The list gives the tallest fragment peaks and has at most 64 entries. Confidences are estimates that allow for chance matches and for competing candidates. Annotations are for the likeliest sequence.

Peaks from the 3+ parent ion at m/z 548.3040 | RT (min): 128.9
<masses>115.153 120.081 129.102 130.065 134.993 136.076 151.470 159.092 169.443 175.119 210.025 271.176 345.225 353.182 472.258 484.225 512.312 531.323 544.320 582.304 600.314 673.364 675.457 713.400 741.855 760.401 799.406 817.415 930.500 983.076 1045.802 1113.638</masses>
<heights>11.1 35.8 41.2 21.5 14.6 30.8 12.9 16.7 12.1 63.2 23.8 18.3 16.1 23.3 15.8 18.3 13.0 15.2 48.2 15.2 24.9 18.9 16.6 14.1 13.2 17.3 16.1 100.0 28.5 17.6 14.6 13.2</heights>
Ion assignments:
175.119,y1
271.176,a3
345.225,y3
353.182,b4-NH3
484.225,b5-NH3
544.320,y5
582.304,b6-H2O
600.314,b6
673.364,y6
713.400,b7
760.401,y7
799.406,y8-H2O
817.415,y8
930.500,y9
Peptide matches:
* QLGAMVILGSEAQGLR (prob. 0.99)
Molecular formula: C70H123N21O22S; Bonds covered: 8 of 15; Protein: tRNA/rRNA methyltransferase SpoU type domain-containing protein (LtaPh_2418100, A0A640KIY7); Organism: Leishmania tarentolae; Residues whose order the peaks leave open: Q1-V6, A12-Q13, G14-L15

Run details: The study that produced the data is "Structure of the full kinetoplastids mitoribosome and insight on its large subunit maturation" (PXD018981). Species in the dataset: Leishmania tarentolae and Trypanosoma cruzi cruzi. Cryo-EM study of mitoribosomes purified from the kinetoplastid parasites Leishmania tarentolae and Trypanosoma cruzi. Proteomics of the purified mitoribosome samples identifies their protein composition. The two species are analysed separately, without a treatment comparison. Proteolytic enzyme: trypsin. Mass spectrometer Q Exactive, fragmentation HCD.